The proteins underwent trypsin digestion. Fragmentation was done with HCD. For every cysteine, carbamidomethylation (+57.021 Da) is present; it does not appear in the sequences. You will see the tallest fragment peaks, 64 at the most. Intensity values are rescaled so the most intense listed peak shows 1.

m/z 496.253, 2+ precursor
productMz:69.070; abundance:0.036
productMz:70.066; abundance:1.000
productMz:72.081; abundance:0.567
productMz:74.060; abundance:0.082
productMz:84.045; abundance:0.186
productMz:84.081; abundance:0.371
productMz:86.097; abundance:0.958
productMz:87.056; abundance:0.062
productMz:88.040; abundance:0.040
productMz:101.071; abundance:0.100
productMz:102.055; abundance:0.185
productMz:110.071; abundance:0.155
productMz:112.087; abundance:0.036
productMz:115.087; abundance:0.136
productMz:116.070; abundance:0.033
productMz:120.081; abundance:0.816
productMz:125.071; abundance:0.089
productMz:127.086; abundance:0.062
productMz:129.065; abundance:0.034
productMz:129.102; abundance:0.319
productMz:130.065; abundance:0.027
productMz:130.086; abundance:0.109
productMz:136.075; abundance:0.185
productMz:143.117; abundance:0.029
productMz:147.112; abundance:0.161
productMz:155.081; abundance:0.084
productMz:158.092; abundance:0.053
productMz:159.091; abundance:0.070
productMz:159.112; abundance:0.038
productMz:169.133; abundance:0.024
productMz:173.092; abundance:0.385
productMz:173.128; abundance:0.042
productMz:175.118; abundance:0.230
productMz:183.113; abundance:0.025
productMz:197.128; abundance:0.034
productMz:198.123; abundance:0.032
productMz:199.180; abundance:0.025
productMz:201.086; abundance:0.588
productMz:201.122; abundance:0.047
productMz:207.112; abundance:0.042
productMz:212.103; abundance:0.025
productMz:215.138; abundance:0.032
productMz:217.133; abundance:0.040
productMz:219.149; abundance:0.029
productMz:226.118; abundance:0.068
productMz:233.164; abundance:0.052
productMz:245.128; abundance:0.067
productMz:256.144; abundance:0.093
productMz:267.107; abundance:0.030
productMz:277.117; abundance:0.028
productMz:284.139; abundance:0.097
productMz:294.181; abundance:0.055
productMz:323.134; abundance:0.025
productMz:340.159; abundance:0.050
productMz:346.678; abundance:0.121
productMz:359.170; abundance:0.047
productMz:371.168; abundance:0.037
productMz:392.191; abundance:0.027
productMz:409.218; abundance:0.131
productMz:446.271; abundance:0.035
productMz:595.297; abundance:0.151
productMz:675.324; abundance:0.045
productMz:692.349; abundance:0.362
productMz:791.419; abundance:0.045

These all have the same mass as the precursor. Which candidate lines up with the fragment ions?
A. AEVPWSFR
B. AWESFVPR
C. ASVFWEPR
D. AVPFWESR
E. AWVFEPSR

A, AEVPWSFR.

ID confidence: secure
Annotated peaks:
m/z 70.066: P immonium
m/z 72.081: V immonium
m/z 84.045: E-H2O immonium
m/z 102.055: E immonium
m/z 112.087: R-NH3 immonium
m/z 120.081: F immonium
m/z 158.092: y1-NH3+
m/z 159.091: W immonium
m/z 169.133: int(VP-CO)
m/z 173.092: a2+
m/z 175.118: y1+
m/z 197.128: int(VP)
m/z 201.086: b2+
m/z 256.144: int(PW-CO)
m/z 284.139: int(PW)
m/z 346.678: y5++
m/z 371.168: int(PWS)
m/z 392.191: y3-NH3+
m/z 409.218: y3+
m/z 595.297: y4+
m/z 675.324: y5-NH3+
m/z 692.349: y5+
m/z 791.419: y6+